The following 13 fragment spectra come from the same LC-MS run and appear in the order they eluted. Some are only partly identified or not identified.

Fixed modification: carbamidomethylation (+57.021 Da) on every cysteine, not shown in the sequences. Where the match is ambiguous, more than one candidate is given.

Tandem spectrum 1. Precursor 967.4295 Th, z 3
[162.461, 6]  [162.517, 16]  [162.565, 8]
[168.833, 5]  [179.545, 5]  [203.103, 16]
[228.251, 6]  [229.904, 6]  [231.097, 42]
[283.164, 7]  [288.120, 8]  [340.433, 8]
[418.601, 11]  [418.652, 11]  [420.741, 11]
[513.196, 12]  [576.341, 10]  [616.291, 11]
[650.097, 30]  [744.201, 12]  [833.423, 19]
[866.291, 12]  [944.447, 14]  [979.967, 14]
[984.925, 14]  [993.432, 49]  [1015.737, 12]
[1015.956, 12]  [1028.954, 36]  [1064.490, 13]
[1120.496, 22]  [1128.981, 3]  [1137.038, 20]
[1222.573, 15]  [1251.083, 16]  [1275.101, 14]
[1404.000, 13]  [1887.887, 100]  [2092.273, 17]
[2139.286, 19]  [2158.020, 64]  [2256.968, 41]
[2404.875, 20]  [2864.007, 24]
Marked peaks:
576.34: y5+
833.42: y8+ +GEA
993.43: y19++
1028.95: y20++ +A
1064.49: y21++ +A
2256.97: y22+ +E
1128.98: y22++
231.10: b2+ +TE
1887.89: y19-H3PO4+
944.45: y19-H3PO4++
984.93: y19-NH3++
979.97: y20-H3PO4++
1120.50: y22-NH3++
1222.57: y25-H3PO4++
1251.08: y26-H3PO4++
513.20: b6-H2O+
203.10: a2+
288.12: internal TEG
Match: TEAGDGIEAAPATEGDATKS[Phospho]DGEAAKETK
Confidence: low, 60%
Lower-ranked matches: TEAGDGIEAAPATEGDAT[Phospho]KSDGEAAKETK (very low, 25%); TEAGDGIEAAPAT[Phospho]EGDATKSDGEAAKETK (very low, 5%)
The fragments leave the site open.

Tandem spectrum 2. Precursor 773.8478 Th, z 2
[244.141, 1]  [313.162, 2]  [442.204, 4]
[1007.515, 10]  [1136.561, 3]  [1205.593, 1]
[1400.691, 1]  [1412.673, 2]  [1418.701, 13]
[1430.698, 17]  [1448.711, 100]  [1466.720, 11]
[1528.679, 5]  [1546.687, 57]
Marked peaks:
1007.52: y9+
1136.56: y10+ +E
244.14: b2+ +RS
1205.59: y11-H3PO4+
313.16: b3-H3PO4+
442.20: b4-H3PO4+
1546.69: p+
Match: RSS[Phospho]EPSYSPISTR
Confidence: high, 85%

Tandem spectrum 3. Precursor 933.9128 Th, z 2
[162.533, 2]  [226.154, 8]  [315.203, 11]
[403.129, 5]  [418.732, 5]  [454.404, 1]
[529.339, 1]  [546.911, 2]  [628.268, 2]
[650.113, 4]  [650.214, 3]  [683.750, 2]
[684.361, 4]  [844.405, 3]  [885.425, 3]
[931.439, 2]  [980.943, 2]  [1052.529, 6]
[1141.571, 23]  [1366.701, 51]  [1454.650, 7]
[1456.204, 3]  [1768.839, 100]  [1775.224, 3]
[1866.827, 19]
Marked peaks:
315.20: y3+ +PAK
844.41: y8+
931.44: y9+ +S
1141.57: y11+ +PL
403.13: b4-H3PO4+
628.27: b6-H3PO4+
1454.65: b14-H3PO4+
1866.83: p+
Match: S[Phospho]MSDPKPLSPTSEDPAK
Confidence: high, 85%

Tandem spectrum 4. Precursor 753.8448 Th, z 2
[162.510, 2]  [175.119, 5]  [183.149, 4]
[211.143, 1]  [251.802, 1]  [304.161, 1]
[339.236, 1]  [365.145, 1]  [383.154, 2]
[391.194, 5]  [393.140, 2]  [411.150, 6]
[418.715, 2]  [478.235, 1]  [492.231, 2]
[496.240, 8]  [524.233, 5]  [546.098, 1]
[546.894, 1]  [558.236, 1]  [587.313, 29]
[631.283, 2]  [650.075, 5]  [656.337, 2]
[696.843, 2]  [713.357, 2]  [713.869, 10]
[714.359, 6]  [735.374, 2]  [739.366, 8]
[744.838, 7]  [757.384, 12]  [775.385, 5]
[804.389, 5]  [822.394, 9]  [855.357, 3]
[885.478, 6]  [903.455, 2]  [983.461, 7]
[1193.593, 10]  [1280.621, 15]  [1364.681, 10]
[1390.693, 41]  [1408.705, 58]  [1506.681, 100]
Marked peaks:
175.12: y1+ +R
304.16: y2+ +E
391.19: y3+ +S
587.31: y5+ +PV
855.36: y7+ +TS[Phospho]
983.46: y8+ +K
492.23: y8++
1193.59: y10+ +PI
1280.62: y11+ +S
411.15: b4+
524.23: b5+ +I
656.34: y6-H3PO4+
757.38: y7-H3PO4+
885.48: y8-H3PO4+
393.14: b4-H2O+
735.37: b7-H2O+
822.39: b8-H3PO4+
383.15: a4+
496.24: a5+
744.84: p-H2O++
1506.68: p+
339.24: internal PIK
Match: [Gln->pyro-Glu]-QDSPIKTS[Phospho]PVSER
Confidence: high, 95%

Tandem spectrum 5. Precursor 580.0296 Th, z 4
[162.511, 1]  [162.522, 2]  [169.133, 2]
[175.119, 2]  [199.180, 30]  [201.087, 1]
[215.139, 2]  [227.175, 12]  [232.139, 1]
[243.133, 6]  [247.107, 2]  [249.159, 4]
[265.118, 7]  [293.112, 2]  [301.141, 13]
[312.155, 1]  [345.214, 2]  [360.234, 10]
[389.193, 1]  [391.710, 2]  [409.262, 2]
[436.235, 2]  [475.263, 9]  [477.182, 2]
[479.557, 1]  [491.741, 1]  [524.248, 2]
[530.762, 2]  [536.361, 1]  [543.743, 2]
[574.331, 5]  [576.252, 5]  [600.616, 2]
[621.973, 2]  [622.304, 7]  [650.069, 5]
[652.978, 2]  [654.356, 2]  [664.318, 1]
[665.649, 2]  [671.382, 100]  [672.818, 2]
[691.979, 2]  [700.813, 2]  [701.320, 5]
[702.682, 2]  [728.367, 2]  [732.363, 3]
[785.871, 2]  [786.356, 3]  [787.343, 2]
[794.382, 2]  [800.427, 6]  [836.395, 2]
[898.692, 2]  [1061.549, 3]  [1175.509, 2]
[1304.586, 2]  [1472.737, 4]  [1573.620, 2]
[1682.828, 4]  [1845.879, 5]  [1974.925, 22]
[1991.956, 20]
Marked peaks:
175.12: y1+ +R
232.14: y2+ +G
360.23: y3+ +K
475.26: y4+ +D
574.33: y5+ +V
671.38: y6+ +P
800.43: y7+ +E
436.24: y8++ +A
785.87: y14++
524.25: y14+++
227.18: b2+ +LL
654.36: y6-NH3+
391.71: y7-H2O++
622.30: y12-H3PO4++
672.82: y13-H3PO4++
1472.74: y14-H3PO4+
794.38: y15-H3PO4++
199.18: a2+
201.09: internal EA
215.14: internal LE-CO
243.13: internal LE
265.12: internal EY-CO
293.11: internal EY
312.16: internal PVD
Match: LLEYLDKTS[Phospho]SSEAEPVDKGR
Confidence: very low, 35%
Lower-ranked matches: LLEYLDKTSS[Phospho]SEAEPVDKGR (very low, 35%); LLEYLDKTSSS[Phospho]EAEPVDKGR (very low, 25%)
The fragments leave the site open.

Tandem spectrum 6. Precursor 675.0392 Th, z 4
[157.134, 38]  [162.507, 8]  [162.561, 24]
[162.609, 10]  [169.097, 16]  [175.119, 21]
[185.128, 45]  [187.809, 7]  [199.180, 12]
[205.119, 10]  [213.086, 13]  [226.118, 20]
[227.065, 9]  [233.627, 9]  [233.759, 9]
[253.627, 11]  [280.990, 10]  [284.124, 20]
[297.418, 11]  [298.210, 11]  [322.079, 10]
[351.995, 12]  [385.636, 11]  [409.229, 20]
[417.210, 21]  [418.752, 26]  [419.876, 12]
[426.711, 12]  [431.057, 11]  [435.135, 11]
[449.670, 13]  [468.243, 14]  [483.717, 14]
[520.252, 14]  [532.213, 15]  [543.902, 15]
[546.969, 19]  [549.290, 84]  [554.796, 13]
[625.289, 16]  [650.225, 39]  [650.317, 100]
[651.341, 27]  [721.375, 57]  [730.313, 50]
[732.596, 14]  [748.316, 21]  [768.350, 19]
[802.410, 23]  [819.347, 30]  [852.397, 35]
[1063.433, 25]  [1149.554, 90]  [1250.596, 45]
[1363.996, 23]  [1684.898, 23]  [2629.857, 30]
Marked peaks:
175.12: y1+ +R
409.23: y3+ +PH
205.12: y3++
748.32: y6+ +TAS[Phospho]
819.35: y7+ +A
169.10: b2+ +AP
549.29: y5-H3PO4+
721.38: y7-H3PO4+
426.71: y8-H3PO4++
520.25: b6-H3PO4+
284.12: internal PDA
322.08: internal PGS[Phospho]
468.24: internal PDALA
Match: APQPGS[Phospho]PNYCKPDALAMATAS[Phospho]PHR
Confidence: high, 85%

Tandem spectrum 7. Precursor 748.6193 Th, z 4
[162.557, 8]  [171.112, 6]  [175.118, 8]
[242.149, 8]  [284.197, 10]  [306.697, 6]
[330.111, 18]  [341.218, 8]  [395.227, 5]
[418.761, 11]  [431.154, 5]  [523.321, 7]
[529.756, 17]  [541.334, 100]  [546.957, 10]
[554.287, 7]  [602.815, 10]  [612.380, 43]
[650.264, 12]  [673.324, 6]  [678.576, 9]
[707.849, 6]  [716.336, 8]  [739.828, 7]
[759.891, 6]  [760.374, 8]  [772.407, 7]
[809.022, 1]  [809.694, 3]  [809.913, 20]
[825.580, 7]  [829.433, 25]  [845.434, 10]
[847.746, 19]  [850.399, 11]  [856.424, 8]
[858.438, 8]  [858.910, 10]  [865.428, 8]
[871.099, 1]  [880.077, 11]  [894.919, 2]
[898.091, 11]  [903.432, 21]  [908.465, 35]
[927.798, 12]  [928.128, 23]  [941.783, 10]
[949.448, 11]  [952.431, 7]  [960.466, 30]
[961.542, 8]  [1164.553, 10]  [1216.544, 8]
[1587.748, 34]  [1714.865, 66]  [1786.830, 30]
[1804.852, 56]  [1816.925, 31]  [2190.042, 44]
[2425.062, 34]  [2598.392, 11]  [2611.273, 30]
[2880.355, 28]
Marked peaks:
541.33: y5+
529.76: y9++
1587.75: y14+
858.91: y15++ +E
2425.06: y22+
809.02: y22+++
903.43: y25+++ +AVI
171.11: b2+ +LG
284.20: b3+ +I
961.54: b10+
602.82: b12++ +QD
523.32: y5-H2O+
809.91: y15-H3PO4++
850.40: y15-NH3++
845.43: y16-H3PO4++
1804.85: y17-H3PO4+
2190.04: y21-H3PO4+
242.15: internal GIA
341.22: internal GIAV
395.23: internal PPTV
Match: LGIAVIHGEAQDAESDLVDGRHS[Phospho]PPTVK
Confidence: high, 85%

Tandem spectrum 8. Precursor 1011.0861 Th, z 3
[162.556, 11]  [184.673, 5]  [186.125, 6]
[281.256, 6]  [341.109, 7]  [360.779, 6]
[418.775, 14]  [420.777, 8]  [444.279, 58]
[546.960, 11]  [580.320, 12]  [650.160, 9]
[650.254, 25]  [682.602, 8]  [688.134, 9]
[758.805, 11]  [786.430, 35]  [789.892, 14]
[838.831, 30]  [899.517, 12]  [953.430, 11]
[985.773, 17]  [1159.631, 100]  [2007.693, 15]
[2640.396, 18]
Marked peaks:
444.28: y4+
786.43: y7+ +ENV
899.52: y8+ +I
1159.63: y10+ +PY
580.32: y10++
Match: KKQGS[Phospho]IDSDM[Oxidation]EDS[Phospho]DCPYIENVPSIK
Confidence: very low, 20%
Lower-ranked matches: KKQGSIDS[Phospho]DM[Oxidation]EDS[Phospho]DCPYIENVPSIK (very low, 20%); KKQGS[Phospho]IDS[Phospho]DM[Oxidation]EDSDCPYIENVPSIK (very low, 15%)
The fragments leave the site open.

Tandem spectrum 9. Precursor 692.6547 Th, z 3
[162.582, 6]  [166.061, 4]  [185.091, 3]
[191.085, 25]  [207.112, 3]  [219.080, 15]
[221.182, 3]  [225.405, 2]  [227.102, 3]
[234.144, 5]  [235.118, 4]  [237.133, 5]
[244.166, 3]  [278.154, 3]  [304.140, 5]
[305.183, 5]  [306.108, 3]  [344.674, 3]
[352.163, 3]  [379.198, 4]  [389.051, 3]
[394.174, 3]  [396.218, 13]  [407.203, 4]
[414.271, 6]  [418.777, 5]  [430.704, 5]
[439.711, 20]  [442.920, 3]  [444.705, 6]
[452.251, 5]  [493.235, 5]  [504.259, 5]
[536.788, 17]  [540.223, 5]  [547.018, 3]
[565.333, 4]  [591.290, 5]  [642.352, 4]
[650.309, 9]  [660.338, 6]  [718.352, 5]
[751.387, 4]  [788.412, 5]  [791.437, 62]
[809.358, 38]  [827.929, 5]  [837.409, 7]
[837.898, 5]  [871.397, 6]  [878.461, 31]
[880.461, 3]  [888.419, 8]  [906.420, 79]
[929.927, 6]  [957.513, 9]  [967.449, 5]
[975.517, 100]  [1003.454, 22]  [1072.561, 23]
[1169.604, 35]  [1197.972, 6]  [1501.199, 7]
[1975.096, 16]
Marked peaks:
234.14: y2+ +SK
305.18: y3+ +A
452.25: y4+ +F
565.33: y5+ +I
791.44: y7+ +PE
396.22: y7++
878.46: y8+ +S
975.52: y9+ +P
1072.56: y10+ +P
536.79: y10++
1169.60: y11+ +P
837.41: y15++
219.08: b2+ +SM
306.11: b3+ +S
540.22: b5+ +PH
957.51: y9-H2O+
788.41: y15-H3PO4++
880.46: y17-H3PO4++
809.36: b8-H3PO4+
906.42: b9-H3PO4+
1003.45: b10-H3PO4+
191.09: a2+
185.09: internal SP
227.10: internal PE
235.12: internal PH
379.20: internal PPPS
Match: SMSPHSIS[Phospho]PPPSPEIFASK
Confidence: high, 90%
Lower-ranked matches: SMSPHS[Phospho]ISPPPSPEIFASK (very low, 10%)
The fragments leave the site open.

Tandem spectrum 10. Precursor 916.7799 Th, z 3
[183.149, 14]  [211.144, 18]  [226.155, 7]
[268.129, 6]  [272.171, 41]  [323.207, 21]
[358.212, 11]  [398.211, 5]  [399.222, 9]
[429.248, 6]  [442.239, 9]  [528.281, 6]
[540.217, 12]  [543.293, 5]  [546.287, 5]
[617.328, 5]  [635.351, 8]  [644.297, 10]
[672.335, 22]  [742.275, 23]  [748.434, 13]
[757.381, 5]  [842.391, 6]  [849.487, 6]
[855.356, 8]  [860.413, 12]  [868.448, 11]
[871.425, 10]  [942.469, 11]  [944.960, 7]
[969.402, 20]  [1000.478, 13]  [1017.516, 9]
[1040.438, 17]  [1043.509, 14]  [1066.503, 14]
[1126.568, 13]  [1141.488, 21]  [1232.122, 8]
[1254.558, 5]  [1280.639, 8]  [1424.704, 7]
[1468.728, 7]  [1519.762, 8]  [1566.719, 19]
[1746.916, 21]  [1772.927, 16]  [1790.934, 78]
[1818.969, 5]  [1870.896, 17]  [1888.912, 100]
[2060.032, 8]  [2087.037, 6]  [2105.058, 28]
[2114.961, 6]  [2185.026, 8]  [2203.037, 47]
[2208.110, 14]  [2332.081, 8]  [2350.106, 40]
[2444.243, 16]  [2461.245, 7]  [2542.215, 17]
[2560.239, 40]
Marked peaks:
272.17: y2+ +PR
540.22: y4+ +TS[Phospho]
742.28: y6+ +SD
855.36: y7+ +L
969.40: y8+ +N
1040.44: y9+ +A
1141.49: y10+ +T
1566.72: y14+
1888.91: y17+ +PPK
944.96: y17++
1066.50: y19++ +NE
2203.04: y20+ +A
2350.11: y21+ +F
2560.24: y23+ +PL
399.22: b4+
546.29: b5+ +F
617.33: b6+ +A
860.41: b8+ +NE
442.24: y4-H3PO4+
644.30: y6-H3PO4+
757.38: y7-H3PO4+
871.43: y8-H3PO4+
942.47: y9-H3PO4+
1043.51: y10-H3PO4+
1468.73: y14-H3PO4+
1790.93: y17-H3PO4+
1870.90: y17-H2O+
1000.48: y18-H2O++
2114.96: y19-NH3+
1017.52: y19-H3PO4++
2105.06: y20-H3PO4+
2185.03: y20-H2O+
2332.08: y21-H2O+
1126.57: y21-H3PO4++
2542.22: y23-H2O+
268.13: b3-H2O+
528.28: b5-H2O+
183.15: internal PL-CO
211.14: internal PL
226.16: internal PK
323.21: internal PPK
358.21: internal PLF
429.25: internal PLFA
543.29: internal PLFAN
635.35: internal PPKPSQ
672.34: internal PLFANE
Match: TSPLFANEPPKPSQITANLSDTS[Phospho]PR
Confidence: high, 95%
Lower-ranked matches: TSPLFANEPPKPSQITANLSDT[Phospho]SPR (very low, 5%)
The fragments leave the site open.

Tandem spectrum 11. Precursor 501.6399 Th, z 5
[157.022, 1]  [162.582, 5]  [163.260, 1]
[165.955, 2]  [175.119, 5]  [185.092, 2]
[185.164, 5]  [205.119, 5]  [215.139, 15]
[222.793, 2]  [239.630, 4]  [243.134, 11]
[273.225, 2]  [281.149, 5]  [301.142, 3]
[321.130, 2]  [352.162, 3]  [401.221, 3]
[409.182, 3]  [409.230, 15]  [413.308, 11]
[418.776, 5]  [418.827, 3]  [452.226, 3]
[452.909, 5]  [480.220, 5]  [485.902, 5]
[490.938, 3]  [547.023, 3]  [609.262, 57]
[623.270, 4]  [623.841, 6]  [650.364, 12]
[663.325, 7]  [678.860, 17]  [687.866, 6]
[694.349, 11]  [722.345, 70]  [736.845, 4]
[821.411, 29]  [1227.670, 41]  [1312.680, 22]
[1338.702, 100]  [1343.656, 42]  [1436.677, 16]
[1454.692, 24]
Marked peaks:
175.12: y1+ +R
409.23: y3+ +PH
205.12: y3++
352.16: b3+ +VDH
409.18: b4+ +G
480.22: b5+ +A
609.26: b6+ +E
722.35: b7+ +I
821.41: b8+ +V
239.63: y4-H3PO4++
1343.66: y12-H3PO4+
452.23: a5+
694.35: a7+
215.14: internal TL
243.13: internal EI
Match: VDHGAEIVIETLRLS[Phospho]GGTS[Phospho]PHR
Confidence: low, 55%
Lower-ranked matches: VDHGAEIVIET[Phospho]LRLSGGTS[Phospho]PHR (very low, 25%); VDHGAEIVIETLRLSGGT[Phospho]S[Phospho]PHR (very low, 15%)
The fragments leave the site open.

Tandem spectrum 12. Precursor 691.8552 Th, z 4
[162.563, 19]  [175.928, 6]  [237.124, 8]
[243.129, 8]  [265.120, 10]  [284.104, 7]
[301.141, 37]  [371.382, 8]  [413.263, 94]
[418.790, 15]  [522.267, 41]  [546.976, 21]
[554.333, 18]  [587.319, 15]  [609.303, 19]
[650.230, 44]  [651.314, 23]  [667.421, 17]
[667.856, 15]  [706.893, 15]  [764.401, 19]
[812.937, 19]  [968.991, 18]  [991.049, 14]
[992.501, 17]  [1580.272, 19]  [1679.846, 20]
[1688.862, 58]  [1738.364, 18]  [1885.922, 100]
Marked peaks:
522.27: y4+
651.31: y5+ +E
764.40: y6+ +L
1688.86: y15+
554.33: b5+
667.42: b6+ +L
587.32: y5-CH4SO+
992.50: b18-NH3++
Match: KPSLQLLDT[Phospho]PDGLRDLGTLELM[Oxidation]SR
Confidence: moderate, 80%
Lower-ranked matches: KPSLQLLDTPDGLRDLGT[Phospho]LELM[Oxidation]SR (very low, 10%)
The fragments leave the site open.

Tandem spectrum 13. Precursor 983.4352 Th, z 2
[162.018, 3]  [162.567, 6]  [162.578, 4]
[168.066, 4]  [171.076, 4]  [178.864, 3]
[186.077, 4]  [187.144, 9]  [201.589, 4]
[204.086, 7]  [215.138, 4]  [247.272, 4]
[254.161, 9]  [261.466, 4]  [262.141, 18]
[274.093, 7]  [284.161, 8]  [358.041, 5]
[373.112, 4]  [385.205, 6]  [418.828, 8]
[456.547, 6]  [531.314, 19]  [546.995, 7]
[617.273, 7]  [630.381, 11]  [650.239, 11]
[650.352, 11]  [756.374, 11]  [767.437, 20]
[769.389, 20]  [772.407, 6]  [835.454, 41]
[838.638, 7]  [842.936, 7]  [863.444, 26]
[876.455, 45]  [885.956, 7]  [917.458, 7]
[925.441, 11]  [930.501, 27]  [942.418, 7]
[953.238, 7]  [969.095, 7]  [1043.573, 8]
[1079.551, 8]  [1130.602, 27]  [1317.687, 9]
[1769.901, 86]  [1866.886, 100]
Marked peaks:
262.14: y2+ +DK
531.31: y5+ +LGV
630.38: y6+ +V
767.44: y7+ +H
930.50: y8+ +Y
1043.57: y9+ +L
1130.60: y10+ +S
215.14: b2+ +TL
284.16: b3-H3PO4+
385.21: b4-H3PO4+
187.14: a2+
Match: TLS[Phospho]TS[Phospho]GESLYHVLGVDK
Confidence: low, 55%
Lower-ranked matches: TLST[Phospho]S[Phospho]GESLYHVLGVDK (very low, 20%); TLS[Phospho]T[Phospho]SGESLYHVLGVDK (very low, 5%); T[Phospho]LSTS[Phospho]GESLYHVLGVDK (very low, 5%)
The fragments leave the site open.

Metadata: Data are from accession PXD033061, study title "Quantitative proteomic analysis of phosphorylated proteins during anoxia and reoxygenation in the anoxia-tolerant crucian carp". Taxon: Carassius carassius. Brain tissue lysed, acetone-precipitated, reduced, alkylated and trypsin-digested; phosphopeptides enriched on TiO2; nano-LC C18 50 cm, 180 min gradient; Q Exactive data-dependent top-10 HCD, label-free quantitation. Recorded for this sample: material: brain; extract: phosphopeptides (TiO2 enrichment). Proteins were subjected to digestion with trypsin. Spectra from Q Exactive.